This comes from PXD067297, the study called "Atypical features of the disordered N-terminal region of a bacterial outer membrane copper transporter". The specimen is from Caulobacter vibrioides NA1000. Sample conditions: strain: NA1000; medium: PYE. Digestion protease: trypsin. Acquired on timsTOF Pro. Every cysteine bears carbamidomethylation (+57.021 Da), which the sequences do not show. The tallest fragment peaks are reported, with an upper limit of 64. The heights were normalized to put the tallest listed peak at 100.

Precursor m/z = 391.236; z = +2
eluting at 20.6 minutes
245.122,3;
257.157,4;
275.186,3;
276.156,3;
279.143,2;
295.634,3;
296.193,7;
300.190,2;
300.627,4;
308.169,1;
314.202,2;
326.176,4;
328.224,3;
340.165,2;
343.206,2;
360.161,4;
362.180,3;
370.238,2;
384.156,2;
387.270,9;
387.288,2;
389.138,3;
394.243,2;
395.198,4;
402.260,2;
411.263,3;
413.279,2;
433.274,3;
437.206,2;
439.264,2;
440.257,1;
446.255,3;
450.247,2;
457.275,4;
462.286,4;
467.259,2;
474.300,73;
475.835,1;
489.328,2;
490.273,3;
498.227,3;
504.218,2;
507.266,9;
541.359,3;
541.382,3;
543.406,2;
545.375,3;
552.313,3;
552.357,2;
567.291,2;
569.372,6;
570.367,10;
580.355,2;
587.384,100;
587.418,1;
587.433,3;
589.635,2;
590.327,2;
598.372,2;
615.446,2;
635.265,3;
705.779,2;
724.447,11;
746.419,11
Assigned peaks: 387.270 -> y3 +LVR | 474.300 -> y4 +S | 587.384 -> y5 +L | 724.447 -> y6 +H | 308.169 -> b3 +GHL | 395.198 -> b4 +S | 257.157 -> y2-NH3 | 370.238 -> y3-NH3 | 457.275 -> y4-NH3 | 569.372 -> y5-H2O | 570.367 -> y5-NH3 | 490.273 -> b5-H2O | 300.190 -> int. SLV
Top candidate: GHLSLVR
Posterior probability: 0.95
Alternatives: -
Formula: C34H60N12O9
Calculated monoisotopic mass: 780.4606 Da
Source protein: Pantothenate synthetase (panC, Q9A6C8)
Neutral mass: 780.457 Da
Cleavage: one end was not made by the enzyme